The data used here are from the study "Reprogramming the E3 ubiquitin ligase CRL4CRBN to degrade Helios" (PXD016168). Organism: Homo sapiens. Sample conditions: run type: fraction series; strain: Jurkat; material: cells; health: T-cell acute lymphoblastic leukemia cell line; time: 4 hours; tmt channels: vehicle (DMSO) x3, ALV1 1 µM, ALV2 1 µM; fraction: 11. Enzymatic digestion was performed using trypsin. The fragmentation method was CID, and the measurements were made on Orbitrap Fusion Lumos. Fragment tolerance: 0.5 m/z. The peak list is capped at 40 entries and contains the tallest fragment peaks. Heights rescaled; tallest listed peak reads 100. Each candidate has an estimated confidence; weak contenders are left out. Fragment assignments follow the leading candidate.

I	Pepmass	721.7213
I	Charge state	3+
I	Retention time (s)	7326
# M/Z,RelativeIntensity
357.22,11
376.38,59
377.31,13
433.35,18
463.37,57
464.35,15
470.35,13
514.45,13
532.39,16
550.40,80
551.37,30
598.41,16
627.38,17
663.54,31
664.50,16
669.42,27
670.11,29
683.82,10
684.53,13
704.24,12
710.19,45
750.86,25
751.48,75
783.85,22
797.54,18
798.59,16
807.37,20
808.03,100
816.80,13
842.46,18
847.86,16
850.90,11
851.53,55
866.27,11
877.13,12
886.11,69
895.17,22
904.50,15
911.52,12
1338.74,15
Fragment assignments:
* 357.22 = b3
* 376.38 = y1
* 377.31 = y1 M+1
* 463.37 = y2
* 464.35 = y2 M+1
* 470.35 = b4
* 532.39 = y3-H2O
* 550.40 = y3
* 551.37 = y3 M+1
* 598.41 = b5
* 663.54 = y4
* 664.50 = y4 M+1
* 669.42 = b6 or b12^2
* 683.82 = y10^2
* 750.86 = b13^2
* 783.85 = y12^2
* 797.54 = b7
* 807.37 = b14^2
* 847.86 = y13^2
* 850.90 = b15^2
* 911.52 = b8
Candidates:
1. NELLQAQNPSELYLSSK(tmt) [99%]
PTMs: a TMT 6/10/11-plex tag on K17; Calculated monoisotopic mass: 2162.1422 Da; Mass error: -0.1 ppm; Bonds covered: 9 of 16; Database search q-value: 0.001; Protein: BAG family molecular chaperone regulator 5 (BAG5, Q9UL15); Position in protein: 291-307